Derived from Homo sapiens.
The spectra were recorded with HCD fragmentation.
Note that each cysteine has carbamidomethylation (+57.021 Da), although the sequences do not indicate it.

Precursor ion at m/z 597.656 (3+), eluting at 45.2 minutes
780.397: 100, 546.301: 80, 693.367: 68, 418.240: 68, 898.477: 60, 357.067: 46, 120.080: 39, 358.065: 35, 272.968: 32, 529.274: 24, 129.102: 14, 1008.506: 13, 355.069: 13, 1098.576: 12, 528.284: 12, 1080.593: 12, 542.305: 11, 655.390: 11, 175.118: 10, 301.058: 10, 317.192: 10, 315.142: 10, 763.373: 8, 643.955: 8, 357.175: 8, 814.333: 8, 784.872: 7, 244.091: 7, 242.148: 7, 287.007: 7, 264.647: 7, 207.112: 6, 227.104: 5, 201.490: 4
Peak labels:
y7	780.40
y5	546.30
y6	693.37
y4	418.24
b7	898.48
immonium F	120.08
y5-NH3	529.27
y9	1008.51
y5-H2O	528.28
b4	542.31
b5	655.39
y1	175.12
y3	317.19
int(WQ)	315.14
y7-NH3	763.37
int(LQD)	357.18
int(QD)	244.09
int(QL)	242.15
y5-H2O(2+)	264.65
Plausible peptides:
1. KVWQLQDLSFQTAAR (prob. 99%)
Chemical formula: C81H127N23O23
Calculated monoisotopic mass: 1789.9475 Da
Matched intensity: 72%
Backbone bonds with an ion: 10 of 14
Protein: UDP-glucose:glycoprotein glucosyltransferase 1 (UGGT1, Q9NYU2)
Position in protein: 319-333
Organism: Homo sapiens
Stretches of unproven order: K1-Q4